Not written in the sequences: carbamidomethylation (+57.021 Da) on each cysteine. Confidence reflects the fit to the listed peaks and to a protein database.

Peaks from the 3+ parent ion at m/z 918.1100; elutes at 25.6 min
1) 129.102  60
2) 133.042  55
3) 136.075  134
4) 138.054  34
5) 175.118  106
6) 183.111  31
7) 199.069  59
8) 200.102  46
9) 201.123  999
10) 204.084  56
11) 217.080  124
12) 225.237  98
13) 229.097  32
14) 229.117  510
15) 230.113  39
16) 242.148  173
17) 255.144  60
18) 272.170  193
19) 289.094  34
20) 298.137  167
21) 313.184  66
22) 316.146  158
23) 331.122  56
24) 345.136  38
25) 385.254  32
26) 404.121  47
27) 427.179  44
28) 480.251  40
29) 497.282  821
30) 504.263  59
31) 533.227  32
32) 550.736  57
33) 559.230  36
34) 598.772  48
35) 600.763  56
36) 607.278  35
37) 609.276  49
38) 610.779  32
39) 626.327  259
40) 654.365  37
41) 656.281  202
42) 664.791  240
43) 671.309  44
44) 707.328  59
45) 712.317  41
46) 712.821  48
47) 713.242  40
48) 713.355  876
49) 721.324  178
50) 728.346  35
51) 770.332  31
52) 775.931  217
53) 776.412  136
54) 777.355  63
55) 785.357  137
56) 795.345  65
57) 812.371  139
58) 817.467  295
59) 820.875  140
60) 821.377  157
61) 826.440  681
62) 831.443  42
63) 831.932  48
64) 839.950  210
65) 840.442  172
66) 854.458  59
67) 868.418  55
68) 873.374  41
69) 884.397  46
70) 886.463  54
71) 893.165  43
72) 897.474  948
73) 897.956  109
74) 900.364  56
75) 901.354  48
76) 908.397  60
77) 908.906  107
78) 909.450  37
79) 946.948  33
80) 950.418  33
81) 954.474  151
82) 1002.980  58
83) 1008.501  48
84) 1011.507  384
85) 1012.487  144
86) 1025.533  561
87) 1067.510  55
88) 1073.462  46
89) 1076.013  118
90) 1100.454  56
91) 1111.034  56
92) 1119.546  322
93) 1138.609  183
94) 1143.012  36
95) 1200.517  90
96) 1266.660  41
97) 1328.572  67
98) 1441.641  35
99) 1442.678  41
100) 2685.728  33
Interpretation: [Carbamyl]-SRDLSENNDQRQQLQALSEPQPR
Assignment confidence: 0.90
Next best: n/a
Elemental formula: C110H182N40O43 | Theoretical neutral mass: 2751.3284 Da | Mass error: -7.4 ppm | Matched intensity: 65% | Measured neutral mass: 2751.308 Da | Order taken from the database: S1-L4, N8-D9, R11-Q12, P20-Q21
Matched peaks: 175.118 y_1 | 183.111 internal LS-H2O | 199.069 internal SE-H2O | 200.102 internal QA | 201.123 internal LS | 217.080 internal SE | 229.117 internal DL | 242.148 internal QL | 255.144 y_2-NH3 | 272.170 y_2 | 298.137 internal DLS-H2O | 313.184 internal LQA | 316.146 internal DLS | 331.122 internal SEN | 480.251 y_4-NH3 | 497.282 y_4 | 504.263 y_9-H2O++ | 626.327 y_5 | 713.355 y_6 | 775.931 y_13++ | 826.440 y_7 | 831.443 y_14-NH3++ | 839.950 y_14++ | 897.474 y_8 | 954.474 y_16++ | 1002.980 y_17-NH3++ | 1008.501 y_9-NH3 | 1011.507 y_17++ | 1025.533 y_9 | 1067.510 y_18-NH3++ | 1076.013 y_18++ | 1111.034 y_19-NH3++ | 1119.546 y_19++ | 1138.609 y_10 | 1266.660 y_11

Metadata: This sample is of Homo sapiens origin. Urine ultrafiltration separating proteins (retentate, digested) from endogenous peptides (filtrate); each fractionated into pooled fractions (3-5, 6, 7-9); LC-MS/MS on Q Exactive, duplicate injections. Conditions of this sample: material: urine; clinical group: healthy; extract: protein fraction (ultrafiltration retentate, digested); fraction: fraction 6; method: LC-MS/MS, Q Exactive. Ion dissociation was performed by HCD.